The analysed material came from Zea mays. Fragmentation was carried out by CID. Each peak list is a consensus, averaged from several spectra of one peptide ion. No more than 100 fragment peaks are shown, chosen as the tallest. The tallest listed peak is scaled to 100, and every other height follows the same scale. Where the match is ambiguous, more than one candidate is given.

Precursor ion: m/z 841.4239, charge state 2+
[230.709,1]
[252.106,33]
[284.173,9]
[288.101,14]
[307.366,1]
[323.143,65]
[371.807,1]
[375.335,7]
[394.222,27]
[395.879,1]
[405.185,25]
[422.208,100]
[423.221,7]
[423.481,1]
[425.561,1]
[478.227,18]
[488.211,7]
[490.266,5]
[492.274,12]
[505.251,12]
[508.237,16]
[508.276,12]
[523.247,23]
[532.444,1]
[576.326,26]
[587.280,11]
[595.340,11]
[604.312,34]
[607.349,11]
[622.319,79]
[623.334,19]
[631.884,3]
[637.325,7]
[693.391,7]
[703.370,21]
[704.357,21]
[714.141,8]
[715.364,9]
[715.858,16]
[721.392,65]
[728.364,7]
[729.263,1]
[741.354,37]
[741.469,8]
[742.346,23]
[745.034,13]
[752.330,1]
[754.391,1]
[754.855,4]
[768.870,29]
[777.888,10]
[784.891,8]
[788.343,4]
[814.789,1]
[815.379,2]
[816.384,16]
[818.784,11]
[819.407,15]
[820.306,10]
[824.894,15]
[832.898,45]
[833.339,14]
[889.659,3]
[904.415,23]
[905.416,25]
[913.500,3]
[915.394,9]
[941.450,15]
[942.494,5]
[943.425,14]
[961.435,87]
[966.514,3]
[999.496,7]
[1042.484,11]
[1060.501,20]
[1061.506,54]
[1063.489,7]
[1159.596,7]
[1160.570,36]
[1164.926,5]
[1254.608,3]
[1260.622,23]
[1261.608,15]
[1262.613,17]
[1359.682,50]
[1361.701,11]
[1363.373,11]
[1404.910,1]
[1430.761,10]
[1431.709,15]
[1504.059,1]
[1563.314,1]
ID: NHAVTVVGYGANASGHK
Estimated confidence: confident, 99%
Competing matches: none
Calculated monoisotopic mass: 1680.8332 Da
Intensity explained: 61%
Order not fixed by the main ion series: N1-H2, G10-A13, S14-G15, H16-K17
Annotated peaks:
422.208 b4
961.435 y10
622.319 b6
323.143 b3
721.392 b7
1359.682 y14
832.898 parent-17^2
741.354 y8
604.312 b6-18
252.106 b2
405.185 b4-17
905.416 y9 M+1
742.346 y8 M+1
523.247 b5
904.415 y9
1260.622 y13
703.370 b7-18
704.357 b7-17
1060.501 y11
1262.613 y13 M+2
715.858 y15^2
941.450 b9
1261.608 y13 M+1
943.425 y10-18
505.251 b5-18
1042.484 y11-18
284.173 y2
1159.596 y12
693.391 a7
1254.608 b13